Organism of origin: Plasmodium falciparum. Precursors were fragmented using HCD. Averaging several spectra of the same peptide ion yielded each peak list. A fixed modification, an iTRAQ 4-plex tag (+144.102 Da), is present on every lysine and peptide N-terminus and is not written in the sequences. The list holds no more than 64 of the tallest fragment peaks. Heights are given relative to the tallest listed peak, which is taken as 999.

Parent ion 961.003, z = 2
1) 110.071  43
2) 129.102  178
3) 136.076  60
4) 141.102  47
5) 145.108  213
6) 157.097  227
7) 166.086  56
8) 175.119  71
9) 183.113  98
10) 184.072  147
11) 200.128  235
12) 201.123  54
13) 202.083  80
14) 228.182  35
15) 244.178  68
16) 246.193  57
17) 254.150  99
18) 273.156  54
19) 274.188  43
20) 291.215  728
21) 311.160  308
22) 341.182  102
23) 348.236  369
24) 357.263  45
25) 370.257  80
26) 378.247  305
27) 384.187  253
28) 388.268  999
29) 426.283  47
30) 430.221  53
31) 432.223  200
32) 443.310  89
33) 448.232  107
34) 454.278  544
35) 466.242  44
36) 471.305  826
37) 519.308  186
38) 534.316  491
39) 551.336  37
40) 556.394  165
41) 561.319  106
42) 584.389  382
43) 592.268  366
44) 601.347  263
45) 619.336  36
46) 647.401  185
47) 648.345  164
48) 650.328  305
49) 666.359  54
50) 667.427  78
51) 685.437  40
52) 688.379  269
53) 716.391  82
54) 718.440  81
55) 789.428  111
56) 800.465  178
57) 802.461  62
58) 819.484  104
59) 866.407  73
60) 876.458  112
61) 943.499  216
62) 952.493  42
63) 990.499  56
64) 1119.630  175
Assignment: VLNITDMNSTSFYK
Probability correct: 99%
Other candidates: none
PTMs: only the fixed ones; Molecular formula: C80[13C]6H137N19[15N]2O26S; Theoretical neutral mass: 1919.9906 Da; Intensity explained: 38%
Labelled peaks: y1 291.22, y2 454.28, y3 601.35, y4 688.38, y5 789.43, y6 876.46, y7 990.50, b1 244.18, b2 357.26, b3 471.31, b4 584.39, b5 685.44, b6 800.47, y1-NH3 274.19, b5-H2O 667.43, a3 443.31, a4 556.39, prec-NH3++ 952.49, immonium Y 136.08, tag ion 145.11